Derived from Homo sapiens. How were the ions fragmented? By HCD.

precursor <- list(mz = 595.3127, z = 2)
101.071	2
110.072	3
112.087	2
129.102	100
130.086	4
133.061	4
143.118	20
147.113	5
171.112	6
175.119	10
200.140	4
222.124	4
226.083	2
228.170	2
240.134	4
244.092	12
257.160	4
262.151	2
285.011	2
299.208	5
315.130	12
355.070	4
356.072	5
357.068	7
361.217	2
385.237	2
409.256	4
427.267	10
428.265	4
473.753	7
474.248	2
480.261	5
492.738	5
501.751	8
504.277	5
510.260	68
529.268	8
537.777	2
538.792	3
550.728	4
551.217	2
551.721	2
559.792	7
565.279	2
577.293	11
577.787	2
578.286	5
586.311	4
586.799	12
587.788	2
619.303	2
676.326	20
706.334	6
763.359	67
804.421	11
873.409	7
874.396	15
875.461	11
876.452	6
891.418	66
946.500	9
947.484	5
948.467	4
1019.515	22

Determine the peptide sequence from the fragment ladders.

Given a precursor m/z of 595.3127 and a charge of 2+, the neutral mass equals 1188.611 Da.

In the y series, reading runs from the C-terminus and begins at water plus a proton (19.018):
y1 175.119: +156.101 = R
y2 262.151: +87.032 = S
y3 361.217: +99.066 = V
y5 577.293: +216.076 = possibly D + T, or E + S
y6 706.334: +129.041 = E
y7 763.359: +57.025 = G
y8 891.418: +128.059 = Q
y9 1019.515: +128.097 = K
From the final y ion to the full peptide (MH+): 170.10 = possibly A + V, or G + L/I

b ions in order from the N-terminus, measured from a proton (1.007):
b2 171.112: +170.105 = possibly A + V, or G + L/I
b3 299.208: +128.096 = K
b4 427.267: +128.059 = Q

What the steps support is {170.105}KQGE{216.076}VSR; they leave the rest open.

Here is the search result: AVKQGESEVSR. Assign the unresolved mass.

The gap of 170.105 is AV, calculated 170.106.
The gap of 216.076 is SE, calculated 216.075.
Peptide mass: 1188.610 Da (calculated).

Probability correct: 99%
Labelled peaks:
101.071 immonium Q
112.087 immonium R-NH3
143.118 a2
171.112 b2
175.119 y1
228.170 int(VK)
257.160 int(KQ)
262.151 y2
299.208 b3
315.130 int(QGE)
361.217 y3
409.256 b4-H2O
427.267 b4
501.751 y9-NH3²⁺
510.260 y9²⁺
559.792 y10²⁺
577.293 y5
586.311 precursor-H2O²⁺
586.799 precursor-NH3²⁺
706.334 y6
763.359 y7
873.409 y8-H2O
874.396 y8-NH3
891.418 y8
1019.515 y9